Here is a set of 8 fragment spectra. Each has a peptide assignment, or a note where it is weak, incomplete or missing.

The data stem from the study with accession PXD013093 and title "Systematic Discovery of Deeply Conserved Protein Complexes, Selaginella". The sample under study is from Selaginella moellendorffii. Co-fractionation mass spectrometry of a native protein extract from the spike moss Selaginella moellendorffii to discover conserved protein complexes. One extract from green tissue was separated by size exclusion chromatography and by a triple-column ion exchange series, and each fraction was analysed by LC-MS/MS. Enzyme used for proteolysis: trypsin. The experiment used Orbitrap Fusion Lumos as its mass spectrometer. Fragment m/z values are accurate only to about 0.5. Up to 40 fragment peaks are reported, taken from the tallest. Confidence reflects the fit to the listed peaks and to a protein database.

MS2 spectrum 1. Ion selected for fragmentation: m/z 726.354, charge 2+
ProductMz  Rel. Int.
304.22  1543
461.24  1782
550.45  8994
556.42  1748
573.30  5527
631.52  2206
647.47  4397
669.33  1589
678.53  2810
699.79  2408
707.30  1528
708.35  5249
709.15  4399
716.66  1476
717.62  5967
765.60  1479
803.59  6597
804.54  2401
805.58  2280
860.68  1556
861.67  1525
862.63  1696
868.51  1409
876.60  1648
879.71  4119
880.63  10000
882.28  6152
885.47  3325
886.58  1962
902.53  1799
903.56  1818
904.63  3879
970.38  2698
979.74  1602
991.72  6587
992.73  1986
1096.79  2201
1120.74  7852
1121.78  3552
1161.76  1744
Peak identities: [(647.47, "y6"), (803.59, "y8"), (904.63, "y9"), (991.72, "y10"), (1120.74, "y11"), (461.24, "b3"), (1161.76, "b10"), (631.52, "b5-H2O"), (304.22, "a2"), (717.62, "p-H2O++"), (804.54, "y8 isotope"), (992.73, "y10 isotope"), (1121.78, "y11 isotope")]
Top candidate: W[Dioxidation]IESTGVENIGSK
Confidence: 90%
Modified residues: dioxidation on W1
Backbone bonds with an ion: 6 of 12
Measured neutral mass: 1450.693 Da

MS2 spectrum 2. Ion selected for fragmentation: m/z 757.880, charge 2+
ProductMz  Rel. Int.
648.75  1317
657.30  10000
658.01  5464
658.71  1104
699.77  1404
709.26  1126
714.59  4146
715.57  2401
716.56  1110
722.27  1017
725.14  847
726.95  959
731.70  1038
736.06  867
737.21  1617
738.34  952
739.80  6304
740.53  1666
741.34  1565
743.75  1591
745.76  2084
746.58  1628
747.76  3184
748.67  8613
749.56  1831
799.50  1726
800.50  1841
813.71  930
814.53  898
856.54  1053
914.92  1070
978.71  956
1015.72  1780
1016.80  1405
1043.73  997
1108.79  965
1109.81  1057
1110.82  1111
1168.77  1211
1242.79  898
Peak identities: none
Top candidate: unassigned
Measured neutral mass: 1513.745 Da

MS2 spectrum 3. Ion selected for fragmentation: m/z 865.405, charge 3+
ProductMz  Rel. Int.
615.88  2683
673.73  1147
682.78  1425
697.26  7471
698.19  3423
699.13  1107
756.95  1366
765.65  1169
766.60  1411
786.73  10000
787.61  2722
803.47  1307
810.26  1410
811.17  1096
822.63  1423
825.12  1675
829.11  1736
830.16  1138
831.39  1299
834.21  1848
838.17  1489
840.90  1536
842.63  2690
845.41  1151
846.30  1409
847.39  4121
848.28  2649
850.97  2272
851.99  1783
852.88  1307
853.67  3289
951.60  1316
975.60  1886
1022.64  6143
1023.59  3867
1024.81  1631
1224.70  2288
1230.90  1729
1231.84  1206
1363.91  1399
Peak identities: [(803.47, "y7"), (975.60, "y9"), (1230.90, "y12"), (786.73, "y15++"), (822.63, "b8"), (951.60, "b9"), (1022.64, "b10"), (1363.91, "b13"), (682.78, "b13++"), (766.60, "b15++"), (810.26, "b16++"), (615.88, "y12++ or b12-H2O++"), (673.73, "y13++ or b13-H2O++"), (1023.59, "b10 isotope"), (1231.84, "y12 isotope")]
Top candidate: AEEAHVNAEAPEDPASTADEAEIVK via the M+1 peak
Confidence: 90%
Modified residues: none
Backbone bonds with an ion: 7 of 24
From protein: Elongation factor Ts (SELMODRAFT_60716, D8QTN3)
Protein's organism: Selaginella moellendorffii
Measured neutral mass: 2593.193 Da (M+1 peak)

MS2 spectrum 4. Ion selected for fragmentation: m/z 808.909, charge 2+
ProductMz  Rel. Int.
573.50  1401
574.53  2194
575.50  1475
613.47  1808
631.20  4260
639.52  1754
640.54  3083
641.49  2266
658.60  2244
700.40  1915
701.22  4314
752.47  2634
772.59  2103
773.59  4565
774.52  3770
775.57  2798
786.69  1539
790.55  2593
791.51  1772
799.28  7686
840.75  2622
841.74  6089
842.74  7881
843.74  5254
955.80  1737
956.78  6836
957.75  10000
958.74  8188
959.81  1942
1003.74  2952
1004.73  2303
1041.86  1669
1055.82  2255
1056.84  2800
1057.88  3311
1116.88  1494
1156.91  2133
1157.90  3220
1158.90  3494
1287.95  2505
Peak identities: [(631.20, "y5"), (1003.74, "y8"), (613.47, "b6"), (799.28, "p-H2O++"), (1004.73, "y8 isotope")]
Top candidate: DIAEAIEENEELLK via the M+1 peak
Confidence: 35%
Measured neutral mass: 1615.803 Da (M+1 peak)

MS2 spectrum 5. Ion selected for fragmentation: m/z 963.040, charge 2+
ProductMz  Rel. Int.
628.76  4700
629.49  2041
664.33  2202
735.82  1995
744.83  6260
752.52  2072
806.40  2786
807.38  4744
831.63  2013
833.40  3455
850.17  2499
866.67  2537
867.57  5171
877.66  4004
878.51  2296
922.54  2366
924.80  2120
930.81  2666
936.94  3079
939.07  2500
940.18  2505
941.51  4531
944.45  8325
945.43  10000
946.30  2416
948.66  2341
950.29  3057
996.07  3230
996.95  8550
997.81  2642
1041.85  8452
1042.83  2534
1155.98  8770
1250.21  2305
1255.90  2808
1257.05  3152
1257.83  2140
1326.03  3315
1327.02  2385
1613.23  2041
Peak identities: [(831.63, "y7"), (1041.85, "y9"), (1155.98, "y10"), (1326.03, "y12"), (752.52, "b8-H2O"), (866.67, "b9-H2O"), (629.49, "a7"), (1042.83, "y9 isotope"), (1327.02, "y12 isotope")]
Top candidate: TLAENAGLNPITIVTELR
Confidence: 70%
Measured neutral mass: 1924.065 Da

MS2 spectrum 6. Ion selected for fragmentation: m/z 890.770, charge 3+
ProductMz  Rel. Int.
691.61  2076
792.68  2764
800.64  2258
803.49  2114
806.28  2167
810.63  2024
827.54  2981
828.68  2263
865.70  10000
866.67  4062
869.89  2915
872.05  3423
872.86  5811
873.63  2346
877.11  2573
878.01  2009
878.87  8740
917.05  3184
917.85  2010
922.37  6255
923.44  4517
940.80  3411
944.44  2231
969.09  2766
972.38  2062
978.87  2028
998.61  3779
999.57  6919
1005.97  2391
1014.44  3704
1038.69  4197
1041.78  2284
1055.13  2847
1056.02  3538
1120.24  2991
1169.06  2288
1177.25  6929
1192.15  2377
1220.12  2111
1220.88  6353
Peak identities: [(691.61, "y6"), (792.68, "y7"), (1038.69, "y9"), (865.70, "y15++"), (922.37, "y16++"), (978.87, "y17++"), (1014.44, "y18++"), (827.54, "b8"), (940.80, "b9"), (1041.78, "b10"), (810.63, "b8-NH3")]
Top candidate: DAQNTLALLTTFNEVDMTNAM[Oxidation]ALR via the M+1 peak
Confidence: 65%
Lower-ranked matches: DAQNTLALLTTFN[Deamidated]EVDMTNAM[Oxidation]ALR, probability 15%; DAQNTLALLTTFNEVDM[Oxidation]TNAMALR via the M+1 peak, probability 5%
Measured neutral mass: 2669.288 Da (M+1 peak)

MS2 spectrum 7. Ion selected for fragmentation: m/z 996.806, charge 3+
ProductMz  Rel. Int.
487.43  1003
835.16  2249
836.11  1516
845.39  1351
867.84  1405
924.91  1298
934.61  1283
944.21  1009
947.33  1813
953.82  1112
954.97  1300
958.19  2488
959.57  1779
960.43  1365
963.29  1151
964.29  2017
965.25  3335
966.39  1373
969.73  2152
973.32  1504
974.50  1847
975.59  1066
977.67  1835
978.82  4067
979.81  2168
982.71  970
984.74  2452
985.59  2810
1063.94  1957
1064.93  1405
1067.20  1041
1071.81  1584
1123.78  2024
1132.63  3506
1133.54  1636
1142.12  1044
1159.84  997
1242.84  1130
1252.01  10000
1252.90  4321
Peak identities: [(487.43, "y4"), (1063.94, "y21++"), (1252.01, "y25++"), (845.39, "b8-NH3")]
Top candidate: QEEVPAAHGQESSGLSSGLESSGFESKPR via the M+1 peak
Confidence: 55%
Lower-ranked matches: QEEVPAAHGQ[Deamidated]ESSGLSSGLESSGFESKPR, probability 5%
A deamidated peptide is hard to tell from a heavier isotope of the unmodified one.
Measured neutral mass: 2987.396 Da (M+1 peak)

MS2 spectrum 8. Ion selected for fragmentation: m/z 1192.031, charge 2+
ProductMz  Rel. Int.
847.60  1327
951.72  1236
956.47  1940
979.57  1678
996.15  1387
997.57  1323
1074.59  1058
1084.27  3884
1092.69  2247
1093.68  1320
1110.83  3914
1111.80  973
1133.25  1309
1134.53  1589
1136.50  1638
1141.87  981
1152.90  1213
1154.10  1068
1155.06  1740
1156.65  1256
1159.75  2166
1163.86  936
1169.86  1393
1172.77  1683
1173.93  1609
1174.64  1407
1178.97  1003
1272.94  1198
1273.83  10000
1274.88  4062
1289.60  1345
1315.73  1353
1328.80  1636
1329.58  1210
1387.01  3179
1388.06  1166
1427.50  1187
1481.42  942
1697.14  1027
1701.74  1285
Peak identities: [(847.60, "y7"), (1273.83, "y11"), (1387.01, "y12"), (1697.14, "y14"), (1084.27, "y18++"), (997.57, "b8"), (1110.83, "b9"), (1159.75, "y10-NH3"), (979.57, "b8-H2O"), (1092.69, "b9-H2O"), (1093.68, "b9-H2O isotope"), (1111.80, "b9 isotope"), (1274.88, "y11 isotope"), (1388.06, "y12 isotope")]
Top candidate: SEPEEDFYLPDTIDITN[Deamidated]NNR
Confidence: 30%
Lower-ranked matches: SEPEEDFYLPDTIDITNNN[Deamidated]R, probability 25%; SEPEEDFYLPDTIDITNN[Deamidated]NR, probability 25%
Localization is not certain.
Measured neutral mass: 2382.047 Da